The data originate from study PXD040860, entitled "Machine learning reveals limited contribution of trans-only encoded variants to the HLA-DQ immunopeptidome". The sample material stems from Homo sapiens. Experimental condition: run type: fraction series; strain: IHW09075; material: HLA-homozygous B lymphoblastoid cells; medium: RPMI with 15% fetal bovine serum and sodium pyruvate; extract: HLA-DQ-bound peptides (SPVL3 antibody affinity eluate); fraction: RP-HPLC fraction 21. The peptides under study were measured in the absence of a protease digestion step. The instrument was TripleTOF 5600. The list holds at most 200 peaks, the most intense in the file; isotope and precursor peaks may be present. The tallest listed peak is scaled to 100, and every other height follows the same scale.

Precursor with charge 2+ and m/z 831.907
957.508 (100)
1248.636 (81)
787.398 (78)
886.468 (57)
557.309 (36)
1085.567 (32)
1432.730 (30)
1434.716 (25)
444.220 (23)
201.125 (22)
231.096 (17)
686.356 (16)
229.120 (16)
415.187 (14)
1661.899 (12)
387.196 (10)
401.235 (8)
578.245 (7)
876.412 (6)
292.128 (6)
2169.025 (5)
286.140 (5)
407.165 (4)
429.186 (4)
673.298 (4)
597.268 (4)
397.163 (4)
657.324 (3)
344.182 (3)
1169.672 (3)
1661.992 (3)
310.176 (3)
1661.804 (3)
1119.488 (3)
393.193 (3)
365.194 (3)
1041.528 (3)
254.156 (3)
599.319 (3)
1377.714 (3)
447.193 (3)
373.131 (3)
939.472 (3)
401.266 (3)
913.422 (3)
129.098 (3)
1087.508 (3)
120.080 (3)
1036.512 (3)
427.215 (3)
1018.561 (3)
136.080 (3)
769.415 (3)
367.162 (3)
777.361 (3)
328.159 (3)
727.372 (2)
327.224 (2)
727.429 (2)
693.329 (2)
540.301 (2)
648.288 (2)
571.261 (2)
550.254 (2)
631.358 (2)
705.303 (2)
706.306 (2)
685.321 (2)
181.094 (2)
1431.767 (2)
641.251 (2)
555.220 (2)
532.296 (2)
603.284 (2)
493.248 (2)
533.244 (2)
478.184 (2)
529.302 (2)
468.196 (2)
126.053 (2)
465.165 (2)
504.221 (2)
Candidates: {"DLGEYQAVTELGRPD": "99%"}
PTMs: none
Calculated monoisotopic mass: 1661.7897 Da
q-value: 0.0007
Source protein: HLA class II histocompatibility antigen, DR beta 4 chain (HLA-DRB4, P13762)
Protein positions: 72-86
Organism: Homo sapiens
Neutral mass: 1661.799 Da
Stretches of unproven order: D1-L2, P14-D15
Interpreted peaks: 201.13 = a2, 229.12 = b2, 231.10 = y2, 286.14 = b3, 292.13 = int YQ, 344.18 = int TEL, 387.20 = y3, 397.16 = b4-H2O, 415.19 = b4, 444.22 = y4, 550.25 = a5, 557.31 = y5, 578.25 = b5, 686.36 = y6, 706.31 = b6, 769.42 = y7-H2O, 777.36 = b7, 787.40 = y7, 876.41 = b8, 886.47 = y8, 939.47 = y9-H2O, 957.51 = y9, 1085.57 = y10, 1248.64 = y11, 1377.71 = y12, 1432.73 = b13, 1434.72 = y13